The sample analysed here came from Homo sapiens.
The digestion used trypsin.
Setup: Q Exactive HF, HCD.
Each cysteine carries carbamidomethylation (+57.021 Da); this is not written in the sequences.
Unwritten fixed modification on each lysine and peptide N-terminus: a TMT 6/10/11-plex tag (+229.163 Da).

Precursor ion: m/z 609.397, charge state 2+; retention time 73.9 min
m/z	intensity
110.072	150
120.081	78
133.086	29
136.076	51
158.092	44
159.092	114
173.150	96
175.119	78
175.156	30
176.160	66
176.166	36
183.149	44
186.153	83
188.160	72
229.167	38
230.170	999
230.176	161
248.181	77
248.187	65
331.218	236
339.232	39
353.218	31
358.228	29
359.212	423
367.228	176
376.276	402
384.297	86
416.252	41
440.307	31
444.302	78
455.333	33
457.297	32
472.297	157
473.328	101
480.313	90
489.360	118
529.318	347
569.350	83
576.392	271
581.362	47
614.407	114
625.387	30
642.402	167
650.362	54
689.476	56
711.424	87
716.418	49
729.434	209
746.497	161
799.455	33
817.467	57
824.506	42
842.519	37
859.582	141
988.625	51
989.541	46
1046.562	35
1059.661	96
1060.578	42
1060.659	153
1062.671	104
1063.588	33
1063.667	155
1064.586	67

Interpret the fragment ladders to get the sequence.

The uncharged mass of the precursor at m/z 609.397 (2+) is 1216.779 Da.

With water plus a proton (19.018) as the starting point, the y ladder from the C-terminus reads:
y1 376.276: +357.258 = K(+229.16)
y2 489.360: +113.084 = L/I
y3 576.392: +87.032 = S
y4 689.476: +113.084 = L/I
y5 746.497: +57.021 = G
y6 859.582: +113.085 = L/I
Going from the last y ion to the whole peptide (MH+): 358.20 = E with the terminal +229.16

Starting from a proton (1.007), the b series reads from the N-terminus:
b1 359.212: +358.205 = E with the terminal +229.16
b2 472.297: +113.085 = L/I
b3 529.318: +57.021 = G
b4 642.402: +113.084 = L/I
b5 729.434: +87.032 = S
b6 842.519: +113.085 = L/I
Whole peptide (MH+, less water) minus the last b ion: 357.26 = K(+229.16)

ELGISIK is the matched peptide, and its calculated mass is 1216.780 Da. Telling L from I takes more than these masses.

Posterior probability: 85%
Other contenders: ELGISLK - 10%
Interpreted peaks, assuming the first:
y1: 376.276
y2: 489.360
y3: 576.392
y4: 689.476
y5: 746.497
y6: 859.582
b1: 359.212
b2: 472.297
b3: 529.318
b4: 642.402
b5: 729.434
b6: 842.519
b5-H2O: 711.424
b6-H2O: 824.506
a1: 331.218
a2: 444.302
a4: 614.407
intact tag: 230.170